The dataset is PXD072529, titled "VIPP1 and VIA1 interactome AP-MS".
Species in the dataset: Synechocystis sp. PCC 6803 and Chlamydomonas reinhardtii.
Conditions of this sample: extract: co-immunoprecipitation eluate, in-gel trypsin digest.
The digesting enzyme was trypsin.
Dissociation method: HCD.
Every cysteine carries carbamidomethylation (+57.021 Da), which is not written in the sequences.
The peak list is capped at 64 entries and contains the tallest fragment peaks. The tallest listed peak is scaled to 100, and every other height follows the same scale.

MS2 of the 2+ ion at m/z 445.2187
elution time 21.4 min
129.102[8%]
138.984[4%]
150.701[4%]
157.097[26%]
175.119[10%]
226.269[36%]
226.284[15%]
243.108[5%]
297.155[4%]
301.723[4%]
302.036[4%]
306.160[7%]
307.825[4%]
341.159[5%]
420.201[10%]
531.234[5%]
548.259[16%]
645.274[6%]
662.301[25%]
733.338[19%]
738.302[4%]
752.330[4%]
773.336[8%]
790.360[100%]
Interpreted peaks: {"a2": 129.102, "b2": 157.097, "y1": 175.119, "int NQ": 243.108, "y2": 306.160, "y3": 420.201, "y4-NH3": 531.234, "y4": 548.259, "y5-NH3": 645.274, "y5": 662.301, "y6": 733.338, "y7-NH3": 773.336, "y7": 790.360}
Match: VGANQNMR, 99%
Mods: none | Molecular formula: C34H60N14O12S | Precursor error: -0.8 ppm | Share of listed intensity explained: 74% | Bond coverage: 7 of 7 | Protein match: Photosystem I reaction center subunit II, chloroplastic (psaD, Q39615) | Residues: 166-173 | Neutral mass: 888.423 Da | Residues whose order the peaks leave open: none